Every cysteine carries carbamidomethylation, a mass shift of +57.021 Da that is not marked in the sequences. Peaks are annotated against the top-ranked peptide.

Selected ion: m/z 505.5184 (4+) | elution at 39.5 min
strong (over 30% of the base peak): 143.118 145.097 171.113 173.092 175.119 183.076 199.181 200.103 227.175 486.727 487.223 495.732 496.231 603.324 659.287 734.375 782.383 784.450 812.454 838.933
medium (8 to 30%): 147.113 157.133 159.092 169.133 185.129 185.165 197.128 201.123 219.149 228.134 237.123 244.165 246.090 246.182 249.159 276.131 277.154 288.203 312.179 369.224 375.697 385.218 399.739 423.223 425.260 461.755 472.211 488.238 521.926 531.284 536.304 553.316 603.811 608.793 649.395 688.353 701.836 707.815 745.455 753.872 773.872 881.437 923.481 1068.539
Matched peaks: y(1) (175.119) | y(2) (312.179) | y(3) (425.260) | y(4) (553.316) | y(9) (1068.539) | y(12) 2+ (688.353) | y(13) 2+ (753.872) | y(14) 2+ (782.383) | y(14) 3+ (521.926) | y(15) 2+ (838.933) | b(2) (171.113) | y(14)-NH3 2+ (773.872) | a(2) (143.118) | a(3) (244.165) | GMG internal (246.090)
Putative IDs:
- AVTAIGMGLHGTLEDQLHR (99%)
PTMs: none; Chemical formula: C86H143N27O27S; Explained intensity: 25%; Protein: Alpha-actinin, sarcomeric (PSYICH_LOCUS5733, A0A9P0CRR4); Position in protein: 699-717; Peptide ends: one end was not made by the enzyme; Order not fixed by the main ion series: A1-V2, T3-A4, G8-H10, G11-D15

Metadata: The origin of the sample is Psylliodes chrysocephalus. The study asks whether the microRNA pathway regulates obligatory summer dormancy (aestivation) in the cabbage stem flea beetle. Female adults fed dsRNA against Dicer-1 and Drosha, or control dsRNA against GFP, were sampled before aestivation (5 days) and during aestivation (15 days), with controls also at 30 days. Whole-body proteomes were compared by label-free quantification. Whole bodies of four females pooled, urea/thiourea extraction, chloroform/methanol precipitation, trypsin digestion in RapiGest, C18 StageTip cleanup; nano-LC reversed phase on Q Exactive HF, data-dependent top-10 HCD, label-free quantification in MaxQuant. Experimental condition: material: whole body, adult females (pool of 4). The proteins were cleaved with trypsin. Fragmentation: HCD.